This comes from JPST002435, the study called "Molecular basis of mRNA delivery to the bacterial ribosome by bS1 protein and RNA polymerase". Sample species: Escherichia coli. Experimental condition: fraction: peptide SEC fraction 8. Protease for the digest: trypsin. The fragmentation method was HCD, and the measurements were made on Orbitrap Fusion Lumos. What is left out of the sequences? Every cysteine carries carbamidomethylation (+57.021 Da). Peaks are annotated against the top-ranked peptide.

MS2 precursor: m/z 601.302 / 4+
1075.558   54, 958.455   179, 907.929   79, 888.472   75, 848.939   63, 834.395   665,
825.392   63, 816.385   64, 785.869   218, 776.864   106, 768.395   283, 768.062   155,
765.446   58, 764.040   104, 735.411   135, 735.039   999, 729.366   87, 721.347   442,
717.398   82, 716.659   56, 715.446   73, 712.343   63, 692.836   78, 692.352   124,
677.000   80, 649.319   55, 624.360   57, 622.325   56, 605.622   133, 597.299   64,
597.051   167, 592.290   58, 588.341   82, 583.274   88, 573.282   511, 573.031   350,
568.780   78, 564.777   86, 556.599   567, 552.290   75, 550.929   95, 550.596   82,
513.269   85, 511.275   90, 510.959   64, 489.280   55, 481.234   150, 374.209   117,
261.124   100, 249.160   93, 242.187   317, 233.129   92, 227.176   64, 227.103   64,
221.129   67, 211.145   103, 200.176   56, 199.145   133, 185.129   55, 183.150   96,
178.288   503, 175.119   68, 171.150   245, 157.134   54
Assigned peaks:
m/z 175.12: y1 +R
m/z 511.28: y4 +HAQ
m/z 624.36: y5 +L
m/z 888.47: y7 +TY
m/z 513.27: y8++ +H
m/z 649.32: y10++ +E(+14.02)E
m/z 692.84: y11++ +S
m/z 721.35: y12++ +G
m/z 481.23: y12+++
m/z 785.87: y13++ +E
m/z 834.40: y14++ +P
m/z 556.60: y14+++
m/z 907.93: y15++ +F
m/z 605.62: y15+++
m/z 958.46: y16++ +T
m/z 573.03: y19++++ +PYI
m/z 211.15: b2 +LP
m/z 374.21: b3 +Y
m/z 588.34: b5 +IT
m/z 735.41: b6 +F
m/z 677.00: b17+++
m/z 568.78: y9-H2O++
m/z 712.34: y12-H2O++
m/z 776.86: y13-H2O++
m/z 825.39: y14-H2O++
m/z 717.40: b6-H2O
m/z 183.15: a2
m/z 597.05: prec-NH3++++
m/z 227.10: int(PE)
m/z 233.13: int(PY-CO)
m/z 261.12: int(PY)
m/z 622.33: int(PYITF)
m/z 573.28: y19++++ isotope
m/z 597.30: prec-NH3++++ isotope
Interpretation: LPYITFPEGSE(+14.02)EHTYLHAQR
Confidence: weak, 45%
Other candidates: LPYITFPEGSEE(+14.02)HTYLHAQR (weak, 45%)
Organism: Escherichia coli